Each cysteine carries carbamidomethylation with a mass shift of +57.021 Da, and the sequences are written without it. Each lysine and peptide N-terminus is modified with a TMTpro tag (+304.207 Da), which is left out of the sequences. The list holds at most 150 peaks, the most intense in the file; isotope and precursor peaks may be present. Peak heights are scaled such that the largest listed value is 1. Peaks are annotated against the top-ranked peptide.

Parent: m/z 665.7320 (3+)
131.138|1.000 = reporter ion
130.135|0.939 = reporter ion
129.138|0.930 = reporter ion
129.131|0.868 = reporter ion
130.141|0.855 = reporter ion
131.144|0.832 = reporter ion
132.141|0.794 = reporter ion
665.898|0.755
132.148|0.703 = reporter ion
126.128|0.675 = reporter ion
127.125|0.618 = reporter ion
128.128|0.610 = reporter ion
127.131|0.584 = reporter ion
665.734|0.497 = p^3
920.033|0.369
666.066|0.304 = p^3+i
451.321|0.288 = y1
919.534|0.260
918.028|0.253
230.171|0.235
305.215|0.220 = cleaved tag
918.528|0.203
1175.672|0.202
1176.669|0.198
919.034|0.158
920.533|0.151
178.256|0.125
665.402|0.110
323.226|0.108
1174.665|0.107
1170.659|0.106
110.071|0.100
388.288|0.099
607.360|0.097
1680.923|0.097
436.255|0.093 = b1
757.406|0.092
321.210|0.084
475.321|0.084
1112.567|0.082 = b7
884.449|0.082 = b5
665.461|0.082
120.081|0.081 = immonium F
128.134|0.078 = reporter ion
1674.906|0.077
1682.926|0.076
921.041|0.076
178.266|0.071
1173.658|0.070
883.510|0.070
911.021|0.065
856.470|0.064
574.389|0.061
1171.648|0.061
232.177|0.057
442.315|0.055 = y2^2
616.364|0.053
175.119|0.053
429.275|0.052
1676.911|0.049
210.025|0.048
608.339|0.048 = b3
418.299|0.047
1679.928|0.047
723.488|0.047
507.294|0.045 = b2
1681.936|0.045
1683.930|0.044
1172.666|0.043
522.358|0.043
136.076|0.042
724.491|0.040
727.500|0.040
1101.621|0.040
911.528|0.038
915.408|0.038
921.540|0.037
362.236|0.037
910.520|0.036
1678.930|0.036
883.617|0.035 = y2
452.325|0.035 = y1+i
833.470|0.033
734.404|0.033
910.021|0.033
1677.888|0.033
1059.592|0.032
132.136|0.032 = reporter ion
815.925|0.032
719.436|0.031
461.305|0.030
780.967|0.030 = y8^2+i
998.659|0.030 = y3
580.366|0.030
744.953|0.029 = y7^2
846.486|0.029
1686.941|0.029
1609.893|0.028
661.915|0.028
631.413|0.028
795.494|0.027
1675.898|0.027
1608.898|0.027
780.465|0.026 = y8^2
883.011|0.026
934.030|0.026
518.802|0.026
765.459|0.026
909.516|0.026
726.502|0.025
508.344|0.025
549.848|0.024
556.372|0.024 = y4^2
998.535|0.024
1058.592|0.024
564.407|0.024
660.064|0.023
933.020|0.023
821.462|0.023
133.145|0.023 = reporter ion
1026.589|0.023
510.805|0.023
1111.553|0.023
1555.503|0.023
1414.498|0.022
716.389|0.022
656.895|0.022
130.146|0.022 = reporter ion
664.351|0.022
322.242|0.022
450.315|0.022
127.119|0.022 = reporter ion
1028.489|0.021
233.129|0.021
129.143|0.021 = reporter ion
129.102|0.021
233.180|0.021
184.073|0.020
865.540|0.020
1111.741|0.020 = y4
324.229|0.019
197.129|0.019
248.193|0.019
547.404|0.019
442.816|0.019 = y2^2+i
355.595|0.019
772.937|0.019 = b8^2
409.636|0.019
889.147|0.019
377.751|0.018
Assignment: MATFEIDKK
Confidence in the match: 99%
Also possible: none found
Modifications: only the fixed ones
Formula: C72[13C]21H154N14[15N]6O24S
Bonds covered: 7 of 8
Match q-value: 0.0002
Order not fixed by the main ion series: F4-E5

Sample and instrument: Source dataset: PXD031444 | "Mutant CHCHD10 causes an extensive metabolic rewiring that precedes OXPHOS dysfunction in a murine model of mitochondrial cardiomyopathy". The biological material was derived from Mus musculus. The study asks how mutant CHCHD10 drives metabolic rewiring and the mitochondrial integrated stress response in the heart before bioenergetic failure. Heart tissue from CHCHD10 knock-in mutant mice and wild-type controls was profiled by proteomics. Digestion protease: trypsin. Fragment spectra were generated by HCD and measured on Orbitrap Fusion Lumos.